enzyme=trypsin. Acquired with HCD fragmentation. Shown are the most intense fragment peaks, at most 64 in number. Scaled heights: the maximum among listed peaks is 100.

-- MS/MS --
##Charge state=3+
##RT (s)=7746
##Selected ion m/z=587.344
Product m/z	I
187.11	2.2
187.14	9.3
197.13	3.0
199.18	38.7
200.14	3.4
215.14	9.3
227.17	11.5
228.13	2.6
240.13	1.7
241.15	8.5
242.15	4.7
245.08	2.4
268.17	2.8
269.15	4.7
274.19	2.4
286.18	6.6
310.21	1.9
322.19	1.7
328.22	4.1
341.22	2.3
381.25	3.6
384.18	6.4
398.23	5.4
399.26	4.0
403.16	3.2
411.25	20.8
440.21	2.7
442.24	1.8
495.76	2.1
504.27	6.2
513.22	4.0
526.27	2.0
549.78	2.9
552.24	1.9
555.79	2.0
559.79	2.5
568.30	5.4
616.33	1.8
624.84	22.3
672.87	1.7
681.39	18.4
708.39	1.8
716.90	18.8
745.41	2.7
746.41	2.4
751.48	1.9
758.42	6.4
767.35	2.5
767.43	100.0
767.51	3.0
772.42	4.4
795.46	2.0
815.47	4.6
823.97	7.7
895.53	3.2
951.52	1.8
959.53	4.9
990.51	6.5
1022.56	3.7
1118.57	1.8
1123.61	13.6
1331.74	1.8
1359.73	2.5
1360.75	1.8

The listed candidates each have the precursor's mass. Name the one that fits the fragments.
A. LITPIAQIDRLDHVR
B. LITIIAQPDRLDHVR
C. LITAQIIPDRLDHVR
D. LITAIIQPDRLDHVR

Select D (LITAIIQPDRLDHVR).

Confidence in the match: 99%
Peak assignments:
int. IT-CO: 187.14
int. IT-H2O: 197.13
a2+: 199.18
int. IT: 215.14
b2+: 227.17
int. IQ: 242.15
int. ITA-H2O: 268.17
y2+: 274.19
int. ITA: 286.18
b3-H2O+: 310.21
b3+: 328.22
b4-H2O+: 381.25
y6++: 398.23
b4+: 399.26
y3+: 411.25
y8-NH3++: 495.76
y8++: 504.27
y4+: 526.27
y9-NH3++: 559.79
y9++: 568.30
y10-NH3++: 616.33
y10++: 624.84
y11-NH3++: 672.87
y11++: 681.39
y12-NH3++: 708.39
y12++: 716.90
y13-H2O++: 758.42
y13++: 767.43
y6+: 795.46
y14++: 823.97
y8-NH3+: 990.51
y9-NH3+: 1118.57